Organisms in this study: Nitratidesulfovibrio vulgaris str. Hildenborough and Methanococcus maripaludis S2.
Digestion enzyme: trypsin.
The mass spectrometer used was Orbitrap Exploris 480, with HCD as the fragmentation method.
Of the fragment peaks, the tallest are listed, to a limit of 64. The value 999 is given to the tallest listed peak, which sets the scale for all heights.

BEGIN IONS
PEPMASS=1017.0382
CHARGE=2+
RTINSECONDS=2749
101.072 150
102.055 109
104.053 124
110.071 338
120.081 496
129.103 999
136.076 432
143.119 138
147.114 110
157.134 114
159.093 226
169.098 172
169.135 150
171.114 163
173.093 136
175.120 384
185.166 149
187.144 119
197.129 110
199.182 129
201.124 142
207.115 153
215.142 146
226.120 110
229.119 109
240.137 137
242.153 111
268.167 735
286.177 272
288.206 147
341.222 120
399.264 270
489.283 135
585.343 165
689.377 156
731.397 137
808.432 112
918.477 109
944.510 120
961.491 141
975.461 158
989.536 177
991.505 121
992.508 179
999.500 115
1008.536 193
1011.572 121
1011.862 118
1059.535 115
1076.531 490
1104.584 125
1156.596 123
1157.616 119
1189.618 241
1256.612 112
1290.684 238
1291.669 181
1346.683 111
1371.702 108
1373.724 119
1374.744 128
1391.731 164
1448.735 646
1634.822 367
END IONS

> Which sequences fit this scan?
ATIIWGTTIDETLENSLR (prob. 99%)

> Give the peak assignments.
175.120  y1
288.206  y2
489.283  y4
961.491  y8
1076.531  y9
1189.618  y10
1391.731  y12
1448.735  y13
1634.822  y14
173.093  b2
286.177  b3
399.264  b4
585.343  b5
268.167  b3-H2O
1008.536  prec-NH3++
102.055  immonium E
159.093  immonium W

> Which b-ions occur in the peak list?
b2, b3, b4 and b5.

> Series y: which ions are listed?
y1, y2, y4, y8, y9, y10, y12, y13 and y14.

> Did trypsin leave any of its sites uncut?
None were missed.